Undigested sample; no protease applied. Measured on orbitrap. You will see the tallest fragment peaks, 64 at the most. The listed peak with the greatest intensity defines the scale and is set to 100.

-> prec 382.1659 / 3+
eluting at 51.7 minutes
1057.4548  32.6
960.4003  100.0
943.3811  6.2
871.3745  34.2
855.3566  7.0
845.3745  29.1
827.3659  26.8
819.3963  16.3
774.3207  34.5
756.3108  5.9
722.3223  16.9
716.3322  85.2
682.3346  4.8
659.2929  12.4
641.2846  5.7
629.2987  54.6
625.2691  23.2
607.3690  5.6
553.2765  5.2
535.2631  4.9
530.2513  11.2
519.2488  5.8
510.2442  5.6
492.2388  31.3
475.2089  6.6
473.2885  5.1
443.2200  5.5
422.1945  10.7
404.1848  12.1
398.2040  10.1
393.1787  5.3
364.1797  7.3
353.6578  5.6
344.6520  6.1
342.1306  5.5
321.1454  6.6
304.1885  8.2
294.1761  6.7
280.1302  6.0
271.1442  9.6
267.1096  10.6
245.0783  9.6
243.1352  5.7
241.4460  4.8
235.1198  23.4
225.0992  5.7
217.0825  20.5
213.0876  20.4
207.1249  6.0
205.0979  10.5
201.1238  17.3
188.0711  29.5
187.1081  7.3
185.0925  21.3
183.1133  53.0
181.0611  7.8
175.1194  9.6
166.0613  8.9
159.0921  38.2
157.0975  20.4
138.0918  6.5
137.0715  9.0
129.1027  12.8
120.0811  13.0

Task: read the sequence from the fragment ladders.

Since the precursor at m/z 382.1659 has charge 3+, its neutral mass is 1143.476 Da.

Starting from water plus a proton (19.018), the y series reads from the C-terminus:
y1 205.0979: +186.0801 = W
y3 492.2388: +287.1409 = maybe M + R, or T + W; order not shown
y4 629.2987: +137.0599 = H
y5 716.3322: +87.0335 = S
y6 845.3745: +129.0423 = E
y7 960.4003: +115.0258 = D
y8 1057.4548: +97.0545 = P
From the last y ion to the whole peptide (MH+): 87.03 = S

That gives SPDESH<287.1409>W; these steps do not settle the rest.

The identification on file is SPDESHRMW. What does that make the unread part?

RM weighs 287.142, for the gap of 287.1409.
Peptide mass: 1143.477 Da (calculated).

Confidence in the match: very strong
What each peak is:
205.0979 → y1
492.2388 → y3
629.2987 → y4
716.3322 → y5
845.3745 → y6
960.4003 → y7
1057.4548 → y8
185.0925 → b2
475.2089 → y3-NH3
827.3659 → y6-H2O
943.3811 → y7-NH3
157.0975 → a2
213.0876 → int PD
217.0825 → int ES
225.0992 → int SH
245.0783 → int DE
342.1306 → int PDE
510.2442 → int ESHR
722.3223 → int PDESHR
159.0921 → immonium W